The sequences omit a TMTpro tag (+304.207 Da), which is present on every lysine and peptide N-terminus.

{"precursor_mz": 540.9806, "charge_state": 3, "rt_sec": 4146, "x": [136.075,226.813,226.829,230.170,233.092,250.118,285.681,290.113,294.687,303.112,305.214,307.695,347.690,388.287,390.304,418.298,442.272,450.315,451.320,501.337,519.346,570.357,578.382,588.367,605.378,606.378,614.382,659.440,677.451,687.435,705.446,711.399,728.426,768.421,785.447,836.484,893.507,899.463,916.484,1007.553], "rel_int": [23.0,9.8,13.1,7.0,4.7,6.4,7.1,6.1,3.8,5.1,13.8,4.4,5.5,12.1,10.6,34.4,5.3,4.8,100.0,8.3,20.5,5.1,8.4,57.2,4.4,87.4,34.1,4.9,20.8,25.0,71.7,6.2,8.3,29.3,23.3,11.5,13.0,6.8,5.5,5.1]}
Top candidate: ITSVMGNYK, 99%
PTMs: only the fixed ones
Formula: C60[13C]14H123N13[15N]4O20S
Theoretical neutral mass: 1619.9202 Da
Error: -0.1 ppm
Share of listed intensity explained: 86%
Cleavages seen: 8 of 8
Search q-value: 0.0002
Source protein: Porin (Bd0574, Q6MQA4)
Order taken from the database: none
Matched peaks:
451.320 y1
614.382 y2
307.695 y2(2+)
728.426 y3
785.447 y4
916.484 y5
418.298 b1
519.346 b2
606.378 b3
705.446 b4
836.484 b5
893.507 b6
1007.553 b7
711.399 y3-NH3
768.421 y4-NH3
899.463 y5-NH3
501.337 b2-H2O
588.367 b3-H2O
687.435 b4-H2O
390.304 a1
578.382 a3
677.451 a4
303.112 internal MGN
136.075 immonium Y
305.214 whole tag

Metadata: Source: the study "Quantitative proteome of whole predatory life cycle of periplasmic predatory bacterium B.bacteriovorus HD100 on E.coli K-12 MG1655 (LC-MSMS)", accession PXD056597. Derived from Bdellovibrio bacteriovorus HD100. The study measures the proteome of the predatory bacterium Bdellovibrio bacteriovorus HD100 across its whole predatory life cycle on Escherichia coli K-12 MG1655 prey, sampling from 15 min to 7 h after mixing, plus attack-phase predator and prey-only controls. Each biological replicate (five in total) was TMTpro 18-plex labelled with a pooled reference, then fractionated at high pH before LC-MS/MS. Experimental condition: strain: HD100 and K-12 MG1655; material: cell pellet; genotype: wild type; medium: Ca/HEPES buffer. Digestion was done with trypsin. Acquisition instrument: Orbitrap Fusion Lumos.